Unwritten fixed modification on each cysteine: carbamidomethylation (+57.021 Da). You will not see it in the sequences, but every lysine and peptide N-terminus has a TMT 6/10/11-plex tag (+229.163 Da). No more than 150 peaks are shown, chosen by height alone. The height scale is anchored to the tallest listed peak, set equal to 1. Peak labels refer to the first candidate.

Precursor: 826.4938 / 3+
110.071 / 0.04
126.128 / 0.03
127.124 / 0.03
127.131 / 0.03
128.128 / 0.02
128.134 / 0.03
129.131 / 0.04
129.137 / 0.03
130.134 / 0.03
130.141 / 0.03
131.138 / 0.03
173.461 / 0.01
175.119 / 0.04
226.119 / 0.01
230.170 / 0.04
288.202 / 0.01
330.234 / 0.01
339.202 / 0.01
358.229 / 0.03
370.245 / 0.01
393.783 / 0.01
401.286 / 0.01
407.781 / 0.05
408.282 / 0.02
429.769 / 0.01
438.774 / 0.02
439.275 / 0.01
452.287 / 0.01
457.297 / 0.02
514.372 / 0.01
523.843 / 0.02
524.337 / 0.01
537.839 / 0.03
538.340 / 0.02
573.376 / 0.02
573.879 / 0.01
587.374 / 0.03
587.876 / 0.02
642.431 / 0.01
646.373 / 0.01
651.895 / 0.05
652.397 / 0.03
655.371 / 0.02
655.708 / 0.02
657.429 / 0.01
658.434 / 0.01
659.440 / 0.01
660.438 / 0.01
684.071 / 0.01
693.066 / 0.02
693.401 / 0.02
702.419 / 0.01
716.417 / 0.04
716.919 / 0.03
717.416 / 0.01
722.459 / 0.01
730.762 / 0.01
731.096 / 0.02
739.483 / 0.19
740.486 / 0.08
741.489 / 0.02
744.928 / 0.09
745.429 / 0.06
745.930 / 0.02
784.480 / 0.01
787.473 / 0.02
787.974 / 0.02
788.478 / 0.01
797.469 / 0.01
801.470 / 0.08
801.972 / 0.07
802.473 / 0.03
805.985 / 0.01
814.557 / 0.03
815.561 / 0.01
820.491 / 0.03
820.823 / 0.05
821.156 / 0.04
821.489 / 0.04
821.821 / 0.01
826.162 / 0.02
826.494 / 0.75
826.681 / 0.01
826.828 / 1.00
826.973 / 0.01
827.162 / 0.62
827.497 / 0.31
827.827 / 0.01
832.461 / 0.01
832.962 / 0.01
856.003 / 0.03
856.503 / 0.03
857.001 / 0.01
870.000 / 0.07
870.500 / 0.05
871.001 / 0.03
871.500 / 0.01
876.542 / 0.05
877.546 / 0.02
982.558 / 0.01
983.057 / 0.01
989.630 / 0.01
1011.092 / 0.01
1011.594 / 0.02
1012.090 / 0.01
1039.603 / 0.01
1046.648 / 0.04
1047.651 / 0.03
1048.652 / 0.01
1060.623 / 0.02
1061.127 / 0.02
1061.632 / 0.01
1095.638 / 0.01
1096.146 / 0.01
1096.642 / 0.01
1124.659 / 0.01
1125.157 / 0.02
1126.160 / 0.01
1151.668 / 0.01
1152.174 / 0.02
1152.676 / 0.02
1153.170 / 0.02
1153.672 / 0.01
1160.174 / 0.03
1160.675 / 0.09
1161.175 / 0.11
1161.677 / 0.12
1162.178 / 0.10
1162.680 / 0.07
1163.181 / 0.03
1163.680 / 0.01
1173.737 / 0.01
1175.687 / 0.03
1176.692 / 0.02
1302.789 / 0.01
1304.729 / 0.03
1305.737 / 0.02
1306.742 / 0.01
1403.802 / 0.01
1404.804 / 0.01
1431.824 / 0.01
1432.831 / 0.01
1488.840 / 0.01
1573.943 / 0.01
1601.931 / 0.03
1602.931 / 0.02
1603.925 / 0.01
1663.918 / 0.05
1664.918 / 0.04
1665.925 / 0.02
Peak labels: 175.119 -> y(1) | 288.202 -> y(2) | 401.286 -> y(3) | 514.372 -> y(4) | 642.431 -> y(5) | 739.483 -> y(6) | 370.245 -> y(6)²⁺ | 876.542 -> y(7) | 438.774 -> y(7)²⁺ | 989.630 -> y(8) | 1046.648 -> y(9) | 1175.687 -> y(10) | 1304.729 -> y(11) | 1403.802 -> y(12) | 1663.918 -> y(14) | 832.461 -> y(14)²⁺ | 1011.092 -> y(15)²⁺ | 1060.623 -> y(16)²⁺ | 358.229 -> b(1) | 457.297 -> b(2) | 814.557 -> b(3) | 407.781 -> b(3)²⁺ | 537.839 -> b(5)²⁺ | 1173.737 -> b(6) | 587.374 -> b(6)²⁺ | 1302.789 -> b(7) | 651.895 -> b(7)²⁺ | 1431.824 -> b(8) | 716.417 -> b(8)²⁺ | 1488.840 -> b(9) | 744.928 -> b(9)²⁺ | 1601.931 -> b(10) | 801.470 -> b(10)²⁺ | 870.000 -> b(11)²⁺ | 982.558 -> b(13)²⁺ | 1095.638 -> b(15)²⁺ | 1152.174 -> b(16)²⁺ | 722.459 -> y(6)-NH3 | 330.234 -> a(1) | 1573.943 -> a(10) | 820.491 -> precursor-H2O³⁺ | 820.823 -> precursor-NH3³⁺ | 826.494 -> precursor³⁺ | 226.119 -> int. PQ | 339.202 -> int. PQI | 452.287 -> int. PQII | 110.071 -> imm. H | 230.170 -> intact tag | 126.128 -> reporter ion | 127.124 -> reporter ion | 127.131 -> reporter ion | 128.128 -> reporter ion | 128.134 -> reporter ion | 129.131 -> reporter ion | 129.137 -> reporter ion | 130.134 -> reporter ion | 130.141 -> reporter ion | 131.138 -> reporter ion | 408.282 -> b(3)²⁺ 13C | 439.275 -> y(7)²⁺ 13C | 538.340 -> b(5)²⁺ 13C | 587.876 -> b(6)²⁺ 13C | 652.397 -> b(7)²⁺ 13C | 716.919 -> b(8)²⁺ 13C | 717.416 -> b(8)²⁺ 13C2 | 740.486 -> y(6) 13C | 741.489 -> y(6) 13C2 | 745.429 -> b(9)²⁺ 13C | 745.930 -> b(9)²⁺ 13C2 | 801.972 -> b(10)²⁺ 13C | 802.473 -> b(10)²⁺ 13C2 | 815.561 -> b(3) 13C | 821.156 -> precursor-NH3³⁺ 13C | 821.489 -> precursor-NH3³⁺ 13C2 | 821.821 -> precursor-NH3³⁺ 13C3 | 826.828 -> precursor³⁺ 13C | 827.162 -> precursor³⁺ 13C2 | 827.497 -> precursor³⁺ 13C3 | 832.962 -> y(14)²⁺ 13C | 870.500 -> b(11)²⁺ 13C | 871.001 -> b(11)²⁺ 13C2 | 871.500 -> b(11)²⁺ 13C3 | 877.546 -> y(7) 13C | 983.057 -> b(13)²⁺ 13C | 1011.594 -> y(15)²⁺ 13C | 1012.090 -> y(15)²⁺ 13C2 | 1047.651 -> y(9) 13C | 1048.652 -> y(9) 13C2 | 1061.127 -> y(16)²⁺ 13C | 1061.632 -> y(16)²⁺ 13C2 | 1096.146 -> b(15)²⁺ 13C | 1096.642 -> b(15)²⁺ 13C2 | 1152.676 -> b(16)²⁺ 13C | 1153.170 -> b(16)²⁺ 13C2 | 1153.672 -> b(16)²⁺ 13C3 | 1176.692 -> y(10) 13C | 1305.737 -> y(11) 13C | 1306.742 -> y(11) 13C2 | 1404.804 -> y(12) 13C | 1432.831 -> b(8) 13C | 1602.931 -> b(10) 13C | 1603.925 -> b(10) 13C2 | 1664.918 -> y(14) 13C | 1665.925 -> y(14) 13C2
Candidate sequences:
1. QVKPYVEEGLHPQIIIR [high]
Mods: only the fixed ones
Theoretical neutral mass: 2476.4572 Da
Precursor error: +1.0 ppm
Matched intensity: 83%
Measured neutral mass: 2476.460 Da
Order not shown by the fragments: P4-Y5

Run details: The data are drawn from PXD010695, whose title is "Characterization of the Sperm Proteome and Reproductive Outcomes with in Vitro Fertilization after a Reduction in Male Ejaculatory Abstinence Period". The sample derives from Homo sapiens. Sample conditions: material: sperm from semen; clinical group: normal. Protein digestion was performed with trypsin. Acquisition details: instrument Orbitrap Fusion, fragmentation HCD.